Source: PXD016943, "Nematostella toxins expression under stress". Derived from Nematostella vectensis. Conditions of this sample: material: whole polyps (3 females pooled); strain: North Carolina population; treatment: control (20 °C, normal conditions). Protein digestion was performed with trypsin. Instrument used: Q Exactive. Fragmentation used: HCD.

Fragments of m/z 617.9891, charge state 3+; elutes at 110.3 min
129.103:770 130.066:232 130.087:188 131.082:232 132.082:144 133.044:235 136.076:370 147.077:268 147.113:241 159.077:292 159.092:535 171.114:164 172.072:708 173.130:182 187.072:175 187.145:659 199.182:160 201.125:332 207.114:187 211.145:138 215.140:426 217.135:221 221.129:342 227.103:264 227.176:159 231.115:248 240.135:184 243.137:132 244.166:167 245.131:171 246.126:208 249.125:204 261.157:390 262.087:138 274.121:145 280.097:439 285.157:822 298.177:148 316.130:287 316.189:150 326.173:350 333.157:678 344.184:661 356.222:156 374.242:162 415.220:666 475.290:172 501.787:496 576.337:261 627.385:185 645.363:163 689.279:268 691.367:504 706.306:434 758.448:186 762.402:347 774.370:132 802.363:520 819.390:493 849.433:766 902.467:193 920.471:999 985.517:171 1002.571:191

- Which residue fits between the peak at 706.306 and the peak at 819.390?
  The distance between the peaks is 113.084, which fits the residue mass of leucine or isoleucine (L/I), 113.084.

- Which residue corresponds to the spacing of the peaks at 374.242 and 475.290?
  Delta = 101.048; match: threonine (T) (residue mass 101.048).

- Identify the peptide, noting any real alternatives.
  LGEYENLLASADTTLNK (99%)

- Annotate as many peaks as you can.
  147.113 is y(1), 261.157 is y(2), 131.082 is y(2)(2+), 374.242 is y(3), 475.290 is y(4), 576.337 is y(5), 691.367 is y(6), 762.402 is y(7), 849.433 is y(8), 920.471 is y(9), 171.114 is b(2), 706.306 is b(6), 819.390 is b(7), 129.103 is y(1)-H2O, 130.087 is y(1)-NH3, 902.467 is y(9)-H2O, 689.279 is b(6)-NH3, 802.363 is b(7)-NH3, 298.177 is TTL-H2O internal, 316.189 is TTL internal, 136.076 is imm(Y)

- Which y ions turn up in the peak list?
  y1, y2, y3, y4, y5, y6, y7, y8 and y9.

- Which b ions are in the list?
  b2, b6 and b7.

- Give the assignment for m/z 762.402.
  The ion at m/z 762.402 is y(7), corresponding to the last 7 residues (ADTTLNK), charge 1+.